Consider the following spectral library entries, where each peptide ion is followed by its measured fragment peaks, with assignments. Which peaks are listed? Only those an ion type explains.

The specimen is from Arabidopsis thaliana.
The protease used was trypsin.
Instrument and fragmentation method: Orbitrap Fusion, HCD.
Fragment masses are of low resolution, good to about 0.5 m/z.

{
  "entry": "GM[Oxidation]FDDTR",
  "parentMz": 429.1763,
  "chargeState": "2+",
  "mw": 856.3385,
  "ms2": [[205.07,10,"b2"],[276.20,97,"y2"],[391.36,21,"y3"],[392.29,6,"y3 13C"],[489.25,3,"y4-17"],[506.28,19,"y4"],[636.41,6,"y5-17"],[653.43,100,"y5"],[654.49,18,"y5 13C"]]
}
ID confidence: firm